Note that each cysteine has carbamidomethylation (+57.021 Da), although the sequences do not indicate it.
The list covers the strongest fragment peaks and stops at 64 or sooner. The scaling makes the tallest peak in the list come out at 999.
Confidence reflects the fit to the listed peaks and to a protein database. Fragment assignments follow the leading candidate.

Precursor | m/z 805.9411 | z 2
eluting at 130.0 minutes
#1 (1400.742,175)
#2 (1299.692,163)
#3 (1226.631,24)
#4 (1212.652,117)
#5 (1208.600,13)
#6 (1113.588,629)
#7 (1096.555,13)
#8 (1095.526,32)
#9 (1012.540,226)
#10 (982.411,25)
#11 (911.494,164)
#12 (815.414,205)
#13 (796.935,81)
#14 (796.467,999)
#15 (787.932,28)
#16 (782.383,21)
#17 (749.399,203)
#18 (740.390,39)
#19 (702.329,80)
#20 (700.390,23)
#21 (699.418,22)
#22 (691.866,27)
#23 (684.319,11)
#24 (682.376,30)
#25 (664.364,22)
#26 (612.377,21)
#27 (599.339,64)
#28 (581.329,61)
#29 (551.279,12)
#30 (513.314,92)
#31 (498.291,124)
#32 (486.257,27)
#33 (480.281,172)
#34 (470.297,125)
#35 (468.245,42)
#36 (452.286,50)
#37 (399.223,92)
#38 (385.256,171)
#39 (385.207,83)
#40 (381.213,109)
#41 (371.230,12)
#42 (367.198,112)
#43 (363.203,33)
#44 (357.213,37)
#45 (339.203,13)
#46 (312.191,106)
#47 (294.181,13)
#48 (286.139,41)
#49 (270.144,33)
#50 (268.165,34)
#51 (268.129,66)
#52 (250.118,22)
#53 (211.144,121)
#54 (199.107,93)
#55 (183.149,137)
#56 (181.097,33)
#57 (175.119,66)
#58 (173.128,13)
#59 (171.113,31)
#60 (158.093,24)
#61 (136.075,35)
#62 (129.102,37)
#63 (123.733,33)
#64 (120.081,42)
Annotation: 175.12 = y1 +R; 385.26 = y3 +PL; 513.31 = y4 +Q; 612.38 = y5 +V; 699.42 = y6 +S; 796.47 = y7 +P; 911.49 = y8 +D; 1012.54 = y9 +T; 1113.59 = y10 +T; 1212.65 = y11 +V; 1299.69 = y12 +S; 1400.74 = y13 +T; 749.40 = y14 2+ +P; 211.14 = b2 +LP; 312.19 = b3 +T; 399.22 = b4 +S; 498.29 = b5 +V; 599.34 = b6 +T; 700.39 = b7 +T; 815.41 = b8 +D; 1226.63 = b12; 158.09 = y1-NH3; 1096.56 = y10-NH3; 691.87 = y13-H2O 2+; 740.39 = y14-H2O 2+; 294.18 = b3-H2O; 381.21 = b4-H2O; 480.28 = b5-H2O; 581.33 = b6-H2O; 682.38 = b7-H2O; 183.15 = a2; 371.23 = a4; 470.30 = a5; 796.94 = precursor-H2O 2+; 171.11 = int(PT-CO); 181.10 = int(PT-H2O); 199.11 = int(PT); 268.13 = int(PTS-H2O); 286.14 = int(PTS); 339.20 = int(QPL); 385.21 = int(PTSV); 486.26 = int(PTSVT)
Best match: LPTSVTTDPSVQPLR
Confidence: confident, 99%
Mods: none
Theoretical neutral mass: 1609.8675 Da
Error: +0.1 ppm
Matched intensity: 87%
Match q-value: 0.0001

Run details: The sample: organism: Synechococcus; treatment: cyanophage infection. Digested with trypsin. The spectra come from Q Exactive, and fragmentation was by HCD.